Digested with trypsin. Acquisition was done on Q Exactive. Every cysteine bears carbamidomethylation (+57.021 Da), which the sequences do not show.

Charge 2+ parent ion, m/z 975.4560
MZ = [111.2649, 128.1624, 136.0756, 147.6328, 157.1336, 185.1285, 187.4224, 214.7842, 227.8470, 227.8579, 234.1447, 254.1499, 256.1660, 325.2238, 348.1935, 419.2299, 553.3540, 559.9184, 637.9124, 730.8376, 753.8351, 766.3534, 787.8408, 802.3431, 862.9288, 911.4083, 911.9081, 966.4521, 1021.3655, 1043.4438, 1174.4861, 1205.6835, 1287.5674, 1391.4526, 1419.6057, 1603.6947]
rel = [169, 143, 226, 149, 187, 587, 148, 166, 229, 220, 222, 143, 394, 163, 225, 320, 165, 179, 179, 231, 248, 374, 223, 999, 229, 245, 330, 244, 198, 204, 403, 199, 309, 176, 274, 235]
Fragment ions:
| m/z | ion |
|---|---|
| 234.1447 | y2 +SK |
| 802.3431 | y7 |
| 1043.4438 | y10 +GSP |
| 1174.4861 | y11 +M |
| 1287.5674 | y12 +L |
| 766.3534 | y14²⁺ +LM |
| 185.1285 | b2 +LA |
| 256.1660 | b3 +A |
| 419.2299 | b4 +Y |
| 1603.6947 | b15 |
| 157.1336 | a2 |
| 966.4521 | p-H2O²⁺ |
| 348.1935 | AYL internal |
| 136.0756 | Y immonium |
Top candidate: LAAYLMLMGSPSQSDISK + a calcium ion in place of two protons (+37.947 Da) (site open)
Posterior probability: 40%
Measured neutral mass: 1948.897 Da